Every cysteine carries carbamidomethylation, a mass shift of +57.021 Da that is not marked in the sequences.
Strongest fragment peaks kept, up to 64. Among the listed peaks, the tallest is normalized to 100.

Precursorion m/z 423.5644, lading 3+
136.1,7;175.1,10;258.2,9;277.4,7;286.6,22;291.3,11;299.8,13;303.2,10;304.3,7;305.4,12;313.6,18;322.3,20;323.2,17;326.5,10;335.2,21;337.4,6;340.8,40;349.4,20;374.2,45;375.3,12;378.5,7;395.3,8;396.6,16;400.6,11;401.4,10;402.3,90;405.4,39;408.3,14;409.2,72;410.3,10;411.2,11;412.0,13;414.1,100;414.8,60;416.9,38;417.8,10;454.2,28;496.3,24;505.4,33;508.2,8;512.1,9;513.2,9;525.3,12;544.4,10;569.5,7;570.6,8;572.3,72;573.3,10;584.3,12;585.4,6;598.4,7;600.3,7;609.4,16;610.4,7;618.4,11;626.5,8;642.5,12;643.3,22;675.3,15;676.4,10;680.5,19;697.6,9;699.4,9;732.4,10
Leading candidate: KRVEIAYSM(+15.99)R
Probability correct: 0.99
Competing matches: -
Mods: oxidation on M9
Elemental formula: C54H93N17O16S
Calculated mass: 1267.6707 Da
Share of listed intensity explained: 23%
Bonds covered: 4 of 9
Measured neutral mass: 1267.671 Da
Ion assignments:
y1 +R 175.1
y3 +SM(+15.99) 409.2
y4 +Y 572.3
y5 +A 643.3
b5 626.5
b6 +A 697.6
b6^2 349.4
b4-NH3 496.3
y2 or y5^2 322.3
imm Y 136.1
y3 iso1 410.3
y4 iso1 573.3

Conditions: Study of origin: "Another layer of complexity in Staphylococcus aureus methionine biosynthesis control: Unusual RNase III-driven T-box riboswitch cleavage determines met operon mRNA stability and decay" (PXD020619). The sample originates from Staphylococcus aureus subsp. aureus str. Newman. Recorded for this sample: strain: Newman; material: cells; medium: chemically defined medium without methionine; treatment: methionine addition after methionine deprivation; dose: 10 mM methionine; time: 60 min after methionine addition; method: Orbitrap Elite, label-free. Proteins were proteolysed with trypsin. Spectra were acquired by CID fragmentation. Expect fragment mass errors of up to 0.5 m/z.